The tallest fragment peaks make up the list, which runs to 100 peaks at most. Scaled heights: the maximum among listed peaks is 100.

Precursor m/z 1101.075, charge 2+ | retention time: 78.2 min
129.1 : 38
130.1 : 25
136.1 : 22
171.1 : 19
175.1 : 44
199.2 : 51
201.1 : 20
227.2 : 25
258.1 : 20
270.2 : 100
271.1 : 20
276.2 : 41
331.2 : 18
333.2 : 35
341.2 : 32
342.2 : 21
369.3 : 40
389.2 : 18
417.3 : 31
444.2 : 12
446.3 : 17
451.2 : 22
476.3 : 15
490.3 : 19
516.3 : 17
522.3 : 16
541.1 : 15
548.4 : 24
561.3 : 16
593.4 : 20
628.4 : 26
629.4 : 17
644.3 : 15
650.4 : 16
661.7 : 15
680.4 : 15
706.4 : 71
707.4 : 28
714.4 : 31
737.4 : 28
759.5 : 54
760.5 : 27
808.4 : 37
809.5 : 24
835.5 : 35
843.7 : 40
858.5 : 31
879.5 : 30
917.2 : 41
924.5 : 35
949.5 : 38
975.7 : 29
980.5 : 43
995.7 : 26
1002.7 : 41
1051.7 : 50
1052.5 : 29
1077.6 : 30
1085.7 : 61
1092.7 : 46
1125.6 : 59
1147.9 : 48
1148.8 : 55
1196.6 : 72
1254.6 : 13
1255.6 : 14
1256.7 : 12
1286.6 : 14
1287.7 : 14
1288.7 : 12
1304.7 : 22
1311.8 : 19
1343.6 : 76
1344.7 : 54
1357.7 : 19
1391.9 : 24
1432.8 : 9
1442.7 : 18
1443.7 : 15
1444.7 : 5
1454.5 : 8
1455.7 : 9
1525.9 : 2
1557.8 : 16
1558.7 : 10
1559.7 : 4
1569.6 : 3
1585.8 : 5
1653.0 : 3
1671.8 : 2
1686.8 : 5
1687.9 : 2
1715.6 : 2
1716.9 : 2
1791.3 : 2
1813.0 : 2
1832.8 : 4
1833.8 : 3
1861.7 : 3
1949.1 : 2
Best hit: VVAVFKDVFASNSMPYIGTR
Confidence: 99%
Modifications: none
Calculated mass: 2200.1351 Da
Matched intensity: 45%
Bonds covered: 16 of 19
Protein match: Midasin (Mdn1, A2ANY6)
Residues: 1985-2004
Protein's organism: Mus musculus
Labelled peaks:
136.1: Imm-Y
171.1: a2
175.1: y1
199.2: b2
258.1: y2-H2O
270.2: b3
276.2: y2
333.2: y3
369.3: b4
446.3: y4
516.3: b5
706.4: y6
707.4: y6+i
759.5: b7
760.5: b7+i
843.7: y15(2+)
858.5: b8
917.2: y16(2+)
924.5: y8
1051.7: y19(2+)
1125.6: y10
1196.6: y11
1343.6: y12
1344.7: y12+i
1442.7: y13
1443.7: y13+i
1557.8: y14
1558.7: y14+i
1832.8: y16
1833.8: y16+i

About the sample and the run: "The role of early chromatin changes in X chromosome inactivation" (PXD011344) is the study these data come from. Sample species: Mus musculus. The sample: strain: TX1072 female embryonic stem cell line or derived clone; material: embryonic stem cell nuclear extract; extract: anti-FLAG immunoprecipitation, on-bead digest. The enzyme used for digestion was trypsin. Spectra were acquired by HCD fragmentation; the instrument was Orbitrap Fusion. Fragments were measured at unit resolution, so match them within 0.5 m/z.